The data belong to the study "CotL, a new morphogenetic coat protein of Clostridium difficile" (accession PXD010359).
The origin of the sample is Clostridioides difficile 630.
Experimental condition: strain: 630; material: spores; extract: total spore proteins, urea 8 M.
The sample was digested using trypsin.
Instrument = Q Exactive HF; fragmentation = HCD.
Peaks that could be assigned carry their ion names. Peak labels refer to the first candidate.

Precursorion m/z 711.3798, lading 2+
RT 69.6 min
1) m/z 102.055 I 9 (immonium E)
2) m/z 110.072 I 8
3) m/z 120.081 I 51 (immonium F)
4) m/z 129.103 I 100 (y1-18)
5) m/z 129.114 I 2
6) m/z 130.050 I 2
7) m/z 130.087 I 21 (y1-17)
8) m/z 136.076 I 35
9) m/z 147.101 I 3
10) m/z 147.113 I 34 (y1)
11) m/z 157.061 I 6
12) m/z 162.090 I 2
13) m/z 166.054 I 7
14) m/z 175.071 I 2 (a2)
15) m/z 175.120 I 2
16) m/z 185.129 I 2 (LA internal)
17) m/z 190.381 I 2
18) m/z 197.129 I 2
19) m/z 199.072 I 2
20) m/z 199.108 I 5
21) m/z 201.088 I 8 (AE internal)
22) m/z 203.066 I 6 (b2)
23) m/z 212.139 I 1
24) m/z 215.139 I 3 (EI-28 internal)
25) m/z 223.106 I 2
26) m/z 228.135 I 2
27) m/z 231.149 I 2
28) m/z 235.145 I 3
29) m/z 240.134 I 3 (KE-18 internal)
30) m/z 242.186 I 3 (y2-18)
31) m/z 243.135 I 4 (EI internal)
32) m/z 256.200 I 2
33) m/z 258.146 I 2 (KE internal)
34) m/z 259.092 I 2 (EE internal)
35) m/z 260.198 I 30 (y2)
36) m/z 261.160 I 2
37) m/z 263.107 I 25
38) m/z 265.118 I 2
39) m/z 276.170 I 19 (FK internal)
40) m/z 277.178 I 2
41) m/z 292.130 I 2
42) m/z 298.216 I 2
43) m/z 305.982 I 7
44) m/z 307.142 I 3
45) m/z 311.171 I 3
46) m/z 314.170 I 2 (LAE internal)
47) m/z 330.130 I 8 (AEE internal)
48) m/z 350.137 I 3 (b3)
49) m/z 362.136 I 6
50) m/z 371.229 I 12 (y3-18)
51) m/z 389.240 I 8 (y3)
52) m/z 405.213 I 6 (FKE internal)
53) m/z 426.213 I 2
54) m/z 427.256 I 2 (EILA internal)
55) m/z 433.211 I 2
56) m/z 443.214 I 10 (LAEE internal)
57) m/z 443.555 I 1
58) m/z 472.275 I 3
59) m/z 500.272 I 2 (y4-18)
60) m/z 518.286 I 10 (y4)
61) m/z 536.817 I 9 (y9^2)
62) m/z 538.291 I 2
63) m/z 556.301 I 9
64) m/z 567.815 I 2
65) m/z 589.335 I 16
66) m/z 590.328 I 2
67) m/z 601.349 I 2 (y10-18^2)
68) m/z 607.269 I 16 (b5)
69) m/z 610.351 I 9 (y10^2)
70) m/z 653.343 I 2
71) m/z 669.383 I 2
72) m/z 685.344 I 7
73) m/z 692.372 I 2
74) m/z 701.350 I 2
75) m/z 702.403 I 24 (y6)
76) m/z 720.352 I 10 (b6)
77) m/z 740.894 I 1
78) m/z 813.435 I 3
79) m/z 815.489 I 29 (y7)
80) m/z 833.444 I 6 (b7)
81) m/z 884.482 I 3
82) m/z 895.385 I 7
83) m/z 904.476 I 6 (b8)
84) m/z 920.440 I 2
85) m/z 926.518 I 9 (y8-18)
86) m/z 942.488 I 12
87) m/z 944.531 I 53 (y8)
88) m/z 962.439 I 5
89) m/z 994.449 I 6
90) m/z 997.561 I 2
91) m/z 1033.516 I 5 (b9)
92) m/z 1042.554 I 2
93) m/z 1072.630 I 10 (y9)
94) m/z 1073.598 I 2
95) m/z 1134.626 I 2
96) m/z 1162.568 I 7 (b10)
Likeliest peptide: SDFKEILAEEIK, probability 99%
Modifications: none | Elemental formula: C64H104N14O22 | Mass error: +0.1 ppm | Backbone bonds with an ion: 10 of 11 | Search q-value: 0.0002 | Residues the ladder does not order: S1-D2